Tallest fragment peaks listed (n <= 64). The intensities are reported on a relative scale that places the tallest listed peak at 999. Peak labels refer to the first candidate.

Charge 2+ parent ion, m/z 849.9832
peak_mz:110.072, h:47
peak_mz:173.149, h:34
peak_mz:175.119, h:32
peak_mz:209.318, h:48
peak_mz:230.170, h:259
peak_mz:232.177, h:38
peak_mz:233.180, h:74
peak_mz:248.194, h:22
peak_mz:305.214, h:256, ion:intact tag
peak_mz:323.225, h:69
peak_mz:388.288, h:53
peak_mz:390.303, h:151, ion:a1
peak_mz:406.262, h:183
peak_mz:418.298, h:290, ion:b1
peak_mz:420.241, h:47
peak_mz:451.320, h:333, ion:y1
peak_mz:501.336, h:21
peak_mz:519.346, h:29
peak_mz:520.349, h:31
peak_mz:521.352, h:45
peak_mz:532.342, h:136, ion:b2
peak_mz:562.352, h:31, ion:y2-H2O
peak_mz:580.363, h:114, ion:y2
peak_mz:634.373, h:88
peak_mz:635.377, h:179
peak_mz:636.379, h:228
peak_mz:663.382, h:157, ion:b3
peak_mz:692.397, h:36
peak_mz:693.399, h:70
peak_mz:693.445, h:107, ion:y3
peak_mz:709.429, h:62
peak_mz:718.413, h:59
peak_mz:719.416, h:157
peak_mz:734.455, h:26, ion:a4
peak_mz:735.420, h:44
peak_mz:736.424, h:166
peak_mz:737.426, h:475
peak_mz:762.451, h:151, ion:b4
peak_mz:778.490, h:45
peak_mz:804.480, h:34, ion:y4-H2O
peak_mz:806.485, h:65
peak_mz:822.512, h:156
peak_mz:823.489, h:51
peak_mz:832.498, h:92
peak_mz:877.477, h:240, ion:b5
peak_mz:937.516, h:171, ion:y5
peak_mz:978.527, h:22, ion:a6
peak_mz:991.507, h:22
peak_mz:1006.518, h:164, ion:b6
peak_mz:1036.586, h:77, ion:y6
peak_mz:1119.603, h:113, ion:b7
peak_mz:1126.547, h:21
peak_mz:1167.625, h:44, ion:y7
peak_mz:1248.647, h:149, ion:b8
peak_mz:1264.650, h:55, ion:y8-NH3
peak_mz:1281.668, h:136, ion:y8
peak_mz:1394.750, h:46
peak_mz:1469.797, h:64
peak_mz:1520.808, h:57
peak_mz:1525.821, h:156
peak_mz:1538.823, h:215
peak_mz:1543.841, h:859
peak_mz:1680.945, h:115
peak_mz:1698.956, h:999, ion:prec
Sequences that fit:
  [+304.2071]-INMVDELEK[+304.2071]	99%
Mods: a TMTpro tag on the N-terminus and a TMTpro tag on K9
Explained intensity: 46%
Backbone bonds with an ion: 8 of 8
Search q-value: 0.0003
Protein match: Lysine--tRNA ligase (KARS, A0A9F2QZR8)

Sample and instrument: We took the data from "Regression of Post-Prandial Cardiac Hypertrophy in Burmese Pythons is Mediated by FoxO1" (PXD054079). The sample was taken from Python bivittatus. Experimental condition: material: heart ventricle tissue; mixed: pooled feeding timepoints (TMT multiplex). The proteins had been digested by trypsin. The instrument in this experiment was Q Exactive HF-X. Peaks come from MaxQuant's processed lists, in which most multiply charged fragments are given as 1+.